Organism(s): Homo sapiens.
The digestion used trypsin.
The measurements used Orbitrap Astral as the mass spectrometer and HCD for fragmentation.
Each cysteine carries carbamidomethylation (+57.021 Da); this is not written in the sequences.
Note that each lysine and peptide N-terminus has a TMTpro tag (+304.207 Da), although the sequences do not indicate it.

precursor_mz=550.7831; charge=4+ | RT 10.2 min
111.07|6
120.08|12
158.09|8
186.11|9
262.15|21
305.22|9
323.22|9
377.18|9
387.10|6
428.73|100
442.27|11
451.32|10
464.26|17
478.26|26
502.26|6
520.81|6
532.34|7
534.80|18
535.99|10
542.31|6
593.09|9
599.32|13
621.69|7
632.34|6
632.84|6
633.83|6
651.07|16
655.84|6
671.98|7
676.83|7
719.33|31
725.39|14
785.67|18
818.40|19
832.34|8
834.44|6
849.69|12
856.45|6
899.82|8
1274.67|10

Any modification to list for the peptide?
No, nothing to report.

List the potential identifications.
* HEGLDVIENAVDNLDSR: 0.99

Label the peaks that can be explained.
{"b5++": 428.73, "y6": 719.33, "b6++": 478.26, "y2": 262.15, "y7": 818.40, "b7++": 534.80, "b8++": 599.32, "b1": 442.27, "y3": 377.18, "intact tag": 305.22, "y1-NH3": 158.09, "b5": 856.45}

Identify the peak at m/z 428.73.
The peak at m/z 428.73 belongs to b5++, i.e. the first 5 residues (HEGLD), charge 2+.

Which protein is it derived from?
SLIT-ROBO Rho GTPase-activating protein 3 (SRGAP3, O43295), residues 296 to 312.